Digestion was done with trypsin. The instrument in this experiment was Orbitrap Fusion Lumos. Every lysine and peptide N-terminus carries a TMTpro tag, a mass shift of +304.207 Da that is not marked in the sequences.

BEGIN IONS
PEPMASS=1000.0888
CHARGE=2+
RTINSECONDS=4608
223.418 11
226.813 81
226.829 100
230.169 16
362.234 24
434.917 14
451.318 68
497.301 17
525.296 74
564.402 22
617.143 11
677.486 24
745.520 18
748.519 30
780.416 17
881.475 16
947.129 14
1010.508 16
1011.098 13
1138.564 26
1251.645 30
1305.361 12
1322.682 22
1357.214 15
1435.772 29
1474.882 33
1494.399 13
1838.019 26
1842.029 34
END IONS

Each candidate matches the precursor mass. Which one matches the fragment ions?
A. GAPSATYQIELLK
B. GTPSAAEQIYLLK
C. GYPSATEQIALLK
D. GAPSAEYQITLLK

Answer: C (GYPSATEQIALLK). Matched b and y ions stand at 6 for A, 6 for B, 14 for C and 6 for D.

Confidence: confident, 99%
Ion assignments:
mz,ion
525.296,b2
451.318,y1
1474.882,y11
1251.645,b9
748.519,y4
1435.772,b11
1138.564,b8
677.486,y3
362.234,b1
1322.682,b10
564.402,y2
497.301,a2
780.416,b5
1010.508,b7
881.475,b6